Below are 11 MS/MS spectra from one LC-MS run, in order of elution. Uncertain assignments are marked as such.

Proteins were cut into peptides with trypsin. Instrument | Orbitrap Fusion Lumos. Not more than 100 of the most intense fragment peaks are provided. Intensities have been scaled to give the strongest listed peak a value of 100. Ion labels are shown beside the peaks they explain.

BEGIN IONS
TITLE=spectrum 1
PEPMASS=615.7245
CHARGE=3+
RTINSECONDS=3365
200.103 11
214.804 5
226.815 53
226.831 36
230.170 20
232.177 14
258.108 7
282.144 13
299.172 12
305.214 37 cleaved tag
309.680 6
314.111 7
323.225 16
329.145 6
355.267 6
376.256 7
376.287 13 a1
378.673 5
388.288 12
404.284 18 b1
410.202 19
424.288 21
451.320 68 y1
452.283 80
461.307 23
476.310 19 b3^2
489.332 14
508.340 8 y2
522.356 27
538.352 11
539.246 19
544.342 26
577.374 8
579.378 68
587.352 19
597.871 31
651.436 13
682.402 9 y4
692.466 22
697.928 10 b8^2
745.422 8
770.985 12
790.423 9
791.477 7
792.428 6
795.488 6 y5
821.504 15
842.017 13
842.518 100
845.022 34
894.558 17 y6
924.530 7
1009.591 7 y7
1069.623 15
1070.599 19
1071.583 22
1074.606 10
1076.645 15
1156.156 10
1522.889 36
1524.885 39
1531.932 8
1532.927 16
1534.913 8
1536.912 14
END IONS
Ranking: {"(tmtpro)-VK(tmtpro)N(deam)VLSSGK(tmtpro)": "90%"}

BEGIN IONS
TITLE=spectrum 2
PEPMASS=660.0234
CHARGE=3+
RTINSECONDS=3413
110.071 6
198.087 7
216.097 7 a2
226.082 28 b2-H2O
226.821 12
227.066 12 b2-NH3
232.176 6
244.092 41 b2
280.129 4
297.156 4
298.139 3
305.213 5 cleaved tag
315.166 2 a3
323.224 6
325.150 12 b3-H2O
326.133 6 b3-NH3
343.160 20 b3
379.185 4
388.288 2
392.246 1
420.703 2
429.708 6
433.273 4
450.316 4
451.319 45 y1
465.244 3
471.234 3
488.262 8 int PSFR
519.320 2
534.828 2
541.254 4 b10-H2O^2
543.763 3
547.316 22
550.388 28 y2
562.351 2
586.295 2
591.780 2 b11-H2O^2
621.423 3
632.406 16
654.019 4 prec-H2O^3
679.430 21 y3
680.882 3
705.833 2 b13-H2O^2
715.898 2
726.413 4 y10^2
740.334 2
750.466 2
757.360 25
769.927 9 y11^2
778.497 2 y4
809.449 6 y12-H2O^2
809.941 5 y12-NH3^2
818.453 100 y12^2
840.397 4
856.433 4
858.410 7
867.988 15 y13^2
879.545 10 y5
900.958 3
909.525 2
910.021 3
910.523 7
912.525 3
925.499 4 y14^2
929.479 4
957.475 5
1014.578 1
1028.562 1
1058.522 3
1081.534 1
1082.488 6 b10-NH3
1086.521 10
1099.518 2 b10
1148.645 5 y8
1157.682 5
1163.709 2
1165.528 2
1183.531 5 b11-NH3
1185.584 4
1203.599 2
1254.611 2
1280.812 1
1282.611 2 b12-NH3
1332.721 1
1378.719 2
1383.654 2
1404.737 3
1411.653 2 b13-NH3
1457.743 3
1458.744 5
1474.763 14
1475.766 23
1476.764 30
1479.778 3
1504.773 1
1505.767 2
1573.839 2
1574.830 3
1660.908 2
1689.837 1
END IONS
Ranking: {"QDVPSFRPGDTVEVK(tmtpro)": "99%"}

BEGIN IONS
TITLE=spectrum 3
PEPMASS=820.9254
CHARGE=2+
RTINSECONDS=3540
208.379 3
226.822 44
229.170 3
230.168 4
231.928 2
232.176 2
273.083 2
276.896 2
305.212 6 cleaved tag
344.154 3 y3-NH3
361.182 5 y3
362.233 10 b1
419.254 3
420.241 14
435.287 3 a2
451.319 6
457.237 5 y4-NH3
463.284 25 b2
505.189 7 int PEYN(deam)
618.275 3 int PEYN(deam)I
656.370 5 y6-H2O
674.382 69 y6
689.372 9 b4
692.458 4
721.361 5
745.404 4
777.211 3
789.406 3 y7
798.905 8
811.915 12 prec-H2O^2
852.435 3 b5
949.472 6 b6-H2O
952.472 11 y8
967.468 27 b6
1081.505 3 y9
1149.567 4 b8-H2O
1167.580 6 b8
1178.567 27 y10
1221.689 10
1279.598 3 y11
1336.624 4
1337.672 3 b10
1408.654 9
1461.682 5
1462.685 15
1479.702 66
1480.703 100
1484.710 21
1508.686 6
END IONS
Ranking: {"(tmtpro)-GTPEYN(deam)ISLGER": "99%"}

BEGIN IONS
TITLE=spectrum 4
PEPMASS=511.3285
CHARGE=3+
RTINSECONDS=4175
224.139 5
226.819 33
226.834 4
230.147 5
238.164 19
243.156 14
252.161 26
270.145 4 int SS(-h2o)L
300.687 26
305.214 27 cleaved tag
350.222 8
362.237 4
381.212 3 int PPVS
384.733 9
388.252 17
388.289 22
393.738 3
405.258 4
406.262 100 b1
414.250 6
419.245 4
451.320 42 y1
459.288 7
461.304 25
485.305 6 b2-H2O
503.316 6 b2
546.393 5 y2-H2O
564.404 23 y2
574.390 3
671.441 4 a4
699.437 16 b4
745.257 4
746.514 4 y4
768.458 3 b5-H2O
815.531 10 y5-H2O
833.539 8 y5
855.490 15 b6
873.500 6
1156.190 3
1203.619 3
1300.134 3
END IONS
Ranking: {"(tmtpro)-TPPVSS(-h2o)LIK(tmtpro)": "55%", "(tmtpro)-TPPVS(-h2o)SLIK(tmtpro)": "10%"}

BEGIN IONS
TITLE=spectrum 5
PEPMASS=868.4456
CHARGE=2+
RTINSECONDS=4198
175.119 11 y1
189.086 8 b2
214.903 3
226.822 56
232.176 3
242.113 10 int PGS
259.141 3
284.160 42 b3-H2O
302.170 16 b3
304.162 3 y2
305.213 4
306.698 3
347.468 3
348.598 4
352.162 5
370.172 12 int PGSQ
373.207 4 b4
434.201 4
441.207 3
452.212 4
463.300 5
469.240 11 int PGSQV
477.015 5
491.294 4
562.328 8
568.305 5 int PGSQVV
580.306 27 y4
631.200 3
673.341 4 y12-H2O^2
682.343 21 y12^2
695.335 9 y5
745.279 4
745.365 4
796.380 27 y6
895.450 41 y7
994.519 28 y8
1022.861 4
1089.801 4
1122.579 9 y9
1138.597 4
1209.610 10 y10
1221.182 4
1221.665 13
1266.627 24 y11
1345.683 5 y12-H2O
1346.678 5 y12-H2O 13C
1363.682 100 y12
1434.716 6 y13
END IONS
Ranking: {"TSLAPGSQVVTDYLER": "99%"}

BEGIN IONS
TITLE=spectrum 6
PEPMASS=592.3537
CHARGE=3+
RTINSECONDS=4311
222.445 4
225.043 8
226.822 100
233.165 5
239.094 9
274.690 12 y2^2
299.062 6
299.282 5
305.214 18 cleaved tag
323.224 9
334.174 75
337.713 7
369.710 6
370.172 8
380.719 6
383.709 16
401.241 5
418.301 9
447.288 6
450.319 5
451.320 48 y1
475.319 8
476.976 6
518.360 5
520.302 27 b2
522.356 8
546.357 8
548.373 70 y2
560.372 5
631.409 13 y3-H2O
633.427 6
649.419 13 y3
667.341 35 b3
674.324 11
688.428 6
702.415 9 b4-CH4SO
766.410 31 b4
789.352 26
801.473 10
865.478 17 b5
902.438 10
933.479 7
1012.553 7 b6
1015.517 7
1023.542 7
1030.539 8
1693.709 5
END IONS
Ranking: {"(tmtpro)-TNM(ox)VVFLTPK(tmtpro) selected as M+1": "99%"}

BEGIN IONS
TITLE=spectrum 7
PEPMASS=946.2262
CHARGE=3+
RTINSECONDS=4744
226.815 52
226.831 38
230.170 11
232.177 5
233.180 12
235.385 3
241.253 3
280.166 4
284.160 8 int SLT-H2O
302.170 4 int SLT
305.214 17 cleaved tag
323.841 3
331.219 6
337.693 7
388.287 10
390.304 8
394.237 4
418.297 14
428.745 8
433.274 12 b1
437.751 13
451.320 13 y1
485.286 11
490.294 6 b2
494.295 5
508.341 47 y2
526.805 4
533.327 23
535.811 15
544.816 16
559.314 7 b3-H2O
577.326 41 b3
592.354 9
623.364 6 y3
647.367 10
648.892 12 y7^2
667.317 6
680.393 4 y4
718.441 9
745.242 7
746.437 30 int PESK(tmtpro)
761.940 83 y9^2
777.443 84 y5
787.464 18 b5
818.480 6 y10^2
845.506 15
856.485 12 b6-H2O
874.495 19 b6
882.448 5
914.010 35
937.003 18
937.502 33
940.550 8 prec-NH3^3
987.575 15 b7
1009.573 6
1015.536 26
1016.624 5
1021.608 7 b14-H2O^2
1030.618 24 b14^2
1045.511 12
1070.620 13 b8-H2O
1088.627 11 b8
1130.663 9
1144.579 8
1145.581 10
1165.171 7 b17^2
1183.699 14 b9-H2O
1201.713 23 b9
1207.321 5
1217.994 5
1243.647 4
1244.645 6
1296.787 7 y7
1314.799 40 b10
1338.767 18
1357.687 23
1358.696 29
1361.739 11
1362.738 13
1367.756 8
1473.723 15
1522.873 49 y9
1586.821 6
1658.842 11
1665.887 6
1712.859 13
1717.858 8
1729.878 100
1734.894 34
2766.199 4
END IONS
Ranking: {"(tmtpro)-QGSPLSLTLIPESK(tmtpro)PGN(deam)GK(tmtpro)": "99%"}

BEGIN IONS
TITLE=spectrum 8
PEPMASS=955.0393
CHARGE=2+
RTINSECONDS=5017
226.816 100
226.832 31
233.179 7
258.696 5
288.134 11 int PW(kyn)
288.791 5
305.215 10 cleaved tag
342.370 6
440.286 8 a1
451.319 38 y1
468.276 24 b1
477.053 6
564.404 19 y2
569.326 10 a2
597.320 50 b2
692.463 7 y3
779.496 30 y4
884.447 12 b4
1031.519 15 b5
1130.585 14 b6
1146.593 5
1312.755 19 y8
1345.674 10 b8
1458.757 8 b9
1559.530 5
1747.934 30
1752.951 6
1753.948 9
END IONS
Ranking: {"(tmtpro)-YEPW(kyn)FVSQIK(tmtpro)": "90%"}

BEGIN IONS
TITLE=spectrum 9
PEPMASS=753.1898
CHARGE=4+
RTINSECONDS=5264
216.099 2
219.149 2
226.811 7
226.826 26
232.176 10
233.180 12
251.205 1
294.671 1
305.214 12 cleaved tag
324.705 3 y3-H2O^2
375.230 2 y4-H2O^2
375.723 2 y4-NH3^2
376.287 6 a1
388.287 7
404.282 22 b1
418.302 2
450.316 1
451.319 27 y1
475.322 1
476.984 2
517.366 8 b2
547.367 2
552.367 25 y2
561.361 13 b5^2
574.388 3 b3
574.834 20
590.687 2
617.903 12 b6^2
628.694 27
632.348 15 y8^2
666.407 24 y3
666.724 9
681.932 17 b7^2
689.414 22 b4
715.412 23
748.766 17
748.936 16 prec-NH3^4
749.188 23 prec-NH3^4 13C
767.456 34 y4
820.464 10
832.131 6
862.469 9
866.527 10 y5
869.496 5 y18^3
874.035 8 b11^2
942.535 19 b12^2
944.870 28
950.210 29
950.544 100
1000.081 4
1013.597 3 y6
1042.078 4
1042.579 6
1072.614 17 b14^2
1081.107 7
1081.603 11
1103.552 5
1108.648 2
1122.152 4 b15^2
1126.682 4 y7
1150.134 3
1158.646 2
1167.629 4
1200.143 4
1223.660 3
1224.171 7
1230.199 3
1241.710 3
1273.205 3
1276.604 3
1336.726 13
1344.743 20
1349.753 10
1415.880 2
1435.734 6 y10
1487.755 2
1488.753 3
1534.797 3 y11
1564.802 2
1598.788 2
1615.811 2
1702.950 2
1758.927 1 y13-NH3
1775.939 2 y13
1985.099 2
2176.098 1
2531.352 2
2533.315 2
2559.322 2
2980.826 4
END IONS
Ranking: {"(tmtpro)-VLGDK(tmtpro)IQLVGDDLFVTNTK(tmtpro) plus a sodium ion in place of a proton (+21.982 Da), site not determined": "90%"}

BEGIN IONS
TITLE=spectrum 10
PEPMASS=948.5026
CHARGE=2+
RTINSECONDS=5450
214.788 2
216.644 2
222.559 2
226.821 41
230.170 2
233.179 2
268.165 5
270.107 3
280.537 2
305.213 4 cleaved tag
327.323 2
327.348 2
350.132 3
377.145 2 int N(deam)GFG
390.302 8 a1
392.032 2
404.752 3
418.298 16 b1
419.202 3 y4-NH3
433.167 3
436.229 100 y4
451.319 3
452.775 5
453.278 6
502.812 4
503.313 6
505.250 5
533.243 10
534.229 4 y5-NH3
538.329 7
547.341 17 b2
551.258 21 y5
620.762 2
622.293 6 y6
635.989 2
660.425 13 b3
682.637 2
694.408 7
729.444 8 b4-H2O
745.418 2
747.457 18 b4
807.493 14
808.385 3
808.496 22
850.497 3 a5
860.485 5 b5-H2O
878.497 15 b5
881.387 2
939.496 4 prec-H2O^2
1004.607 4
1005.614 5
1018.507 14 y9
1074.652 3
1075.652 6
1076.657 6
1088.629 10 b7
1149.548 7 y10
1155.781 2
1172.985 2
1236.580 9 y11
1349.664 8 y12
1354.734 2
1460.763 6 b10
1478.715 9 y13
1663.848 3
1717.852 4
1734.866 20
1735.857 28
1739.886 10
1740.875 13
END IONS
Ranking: {"(tmtpro)-LELSMPLWAN(deam)GFGR": "99%"}

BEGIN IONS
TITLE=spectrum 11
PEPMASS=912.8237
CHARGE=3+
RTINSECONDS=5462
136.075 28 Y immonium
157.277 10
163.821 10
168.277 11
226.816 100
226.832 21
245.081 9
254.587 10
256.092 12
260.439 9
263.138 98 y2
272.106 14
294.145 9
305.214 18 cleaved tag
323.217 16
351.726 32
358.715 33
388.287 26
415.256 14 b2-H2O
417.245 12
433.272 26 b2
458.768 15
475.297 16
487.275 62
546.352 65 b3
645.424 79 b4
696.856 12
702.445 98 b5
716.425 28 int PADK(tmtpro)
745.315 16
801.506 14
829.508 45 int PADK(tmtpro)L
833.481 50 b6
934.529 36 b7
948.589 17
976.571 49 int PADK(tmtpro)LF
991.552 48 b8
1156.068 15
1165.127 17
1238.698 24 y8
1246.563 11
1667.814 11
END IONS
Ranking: {"(tmtpro)-GAIVGMTGYGESAPADK(tmtpro)LFPF": "90%"}